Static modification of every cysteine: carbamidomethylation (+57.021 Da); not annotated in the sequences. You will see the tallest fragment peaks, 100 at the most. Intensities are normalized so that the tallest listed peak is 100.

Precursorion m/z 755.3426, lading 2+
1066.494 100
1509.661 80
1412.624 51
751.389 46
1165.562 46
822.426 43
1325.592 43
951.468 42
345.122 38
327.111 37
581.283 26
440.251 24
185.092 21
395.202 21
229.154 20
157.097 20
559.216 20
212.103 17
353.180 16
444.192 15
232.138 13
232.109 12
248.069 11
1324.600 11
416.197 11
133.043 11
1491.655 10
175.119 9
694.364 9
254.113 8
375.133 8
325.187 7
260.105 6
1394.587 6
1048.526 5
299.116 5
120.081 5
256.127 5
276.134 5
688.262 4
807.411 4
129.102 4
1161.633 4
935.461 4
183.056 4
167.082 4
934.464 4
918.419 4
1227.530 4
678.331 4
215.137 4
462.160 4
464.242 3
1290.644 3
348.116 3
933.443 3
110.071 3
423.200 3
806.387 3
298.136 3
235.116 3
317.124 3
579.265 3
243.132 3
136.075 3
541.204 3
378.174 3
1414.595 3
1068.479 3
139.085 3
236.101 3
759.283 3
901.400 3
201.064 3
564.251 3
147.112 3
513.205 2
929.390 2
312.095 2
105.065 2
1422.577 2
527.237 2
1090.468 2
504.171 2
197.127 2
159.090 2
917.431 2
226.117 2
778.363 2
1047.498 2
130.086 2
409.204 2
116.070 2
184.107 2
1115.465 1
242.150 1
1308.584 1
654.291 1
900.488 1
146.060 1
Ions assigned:
175.12	y1 +R
232.14	y2 +G
395.20	y3 +Y
581.28	y4 +W
694.36	y5 +L
751.39	y6 +G
822.43	y7 +A
951.47	y8 +E
1066.49	y9 +D
1165.56	y10 +V
1325.59	y11 +C
1412.62	y12 +S
185.09	b2 +PS
345.12	b3 +C
444.19	b4 +V
559.22	b5 +D
688.26	b6 +E
378.17	y3-NH3
564.25	y4-NH3
654.29	y11-H2O^2
167.08	b2-H2O
327.11	b3-H2O
541.20	b5-H2O
157.10	a2
317.12	a3
416.20	a4
232.11	internal CV-CO
242.15	internal AGL
248.07	internal SC
260.11	internal CV
375.13	internal CVD
133.04	imm. C(cam)
136.08	imm. Y
159.09	imm. W
Hits:
1) PSCVDEAGLWYGR: near certain
PTMs: only the fixed ones
Monoisotopic mass: 1508.6718 Da
Error: -0.8 ppm
Cleavages seen: 12 of 12
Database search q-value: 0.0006
Peptide ends: one end was not made by the enzyme

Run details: Derived from Arabidopsis thaliana. The sample: strain: Col-0; material: root; treatment: biotin 150 µM, 1 h; extract: streptavidin pull-down of biotinylated proteins. Digestion: trypsin. Instrument of acquisition: Q Exactive HF. Fragment m/z values are singly charged equivalents where a charge could be assigned, and as recorded otherwise.